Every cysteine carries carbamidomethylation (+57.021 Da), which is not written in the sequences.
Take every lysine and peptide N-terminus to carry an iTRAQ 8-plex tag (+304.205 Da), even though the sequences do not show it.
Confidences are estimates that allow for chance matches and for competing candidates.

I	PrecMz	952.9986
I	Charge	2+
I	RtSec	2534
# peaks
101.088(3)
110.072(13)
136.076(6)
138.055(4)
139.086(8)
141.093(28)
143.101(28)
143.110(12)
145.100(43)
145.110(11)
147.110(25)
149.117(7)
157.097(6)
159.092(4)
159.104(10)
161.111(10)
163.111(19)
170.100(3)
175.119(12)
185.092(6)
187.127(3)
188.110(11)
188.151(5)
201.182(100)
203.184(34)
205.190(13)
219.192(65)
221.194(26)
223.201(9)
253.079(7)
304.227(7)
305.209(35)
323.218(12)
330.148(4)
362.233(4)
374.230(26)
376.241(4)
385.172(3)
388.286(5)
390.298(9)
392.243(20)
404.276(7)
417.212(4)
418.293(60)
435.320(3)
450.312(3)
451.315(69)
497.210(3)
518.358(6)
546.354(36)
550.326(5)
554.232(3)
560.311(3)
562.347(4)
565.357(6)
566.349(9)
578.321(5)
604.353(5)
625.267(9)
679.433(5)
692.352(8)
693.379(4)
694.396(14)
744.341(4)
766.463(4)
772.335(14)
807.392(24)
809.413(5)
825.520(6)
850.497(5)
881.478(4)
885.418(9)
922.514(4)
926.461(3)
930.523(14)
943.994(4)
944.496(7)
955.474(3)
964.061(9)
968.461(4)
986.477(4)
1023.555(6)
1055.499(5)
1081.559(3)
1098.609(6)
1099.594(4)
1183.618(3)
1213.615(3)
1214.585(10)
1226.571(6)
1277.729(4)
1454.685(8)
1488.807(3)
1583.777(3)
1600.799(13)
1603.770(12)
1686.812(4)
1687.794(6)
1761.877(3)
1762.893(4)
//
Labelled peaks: 451.315 = y1 +K; 566.349 = y2 +D; 679.433 = y3 +L; 850.497 = y5 +GN; 1098.609 = y7 +FT; 1213.615 = y8 +D; 392.243 = b1 +S; 578.321 = b2 +W; 807.392 = b4 +ND; 1055.499 = b6 +FT; 1226.571 = b8 +GN; 1454.685 = b10 +LD; 560.311 = b2-H2O; 550.326 = a2; 943.994 = parent-H2O++; 944.496 = parent-NH3++; 159.092 = imm W
Proposed peptide: SWNDFTGNLDK, probability 0.99
Calculated monoisotopic mass: 1903.9890 Da; Error: -3.3 ppm; Bonds covered: 8 of 10; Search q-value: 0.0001; Source protein: Putative glutamyl-tRNA synthetase, cytoplasmic (C7M84_020511, A0A3R7P5C3); Cleavage: one end was not made by the enzyme

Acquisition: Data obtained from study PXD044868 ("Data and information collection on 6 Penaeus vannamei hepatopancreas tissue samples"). Species sampled: Penaeus vannamei. Conditions of this sample: material: hepatopancreas; treatment: white spot syndrome virus infection; time: 12 h post infection. Protein cleavage by trypsin. Instrument = Q Exactive HF.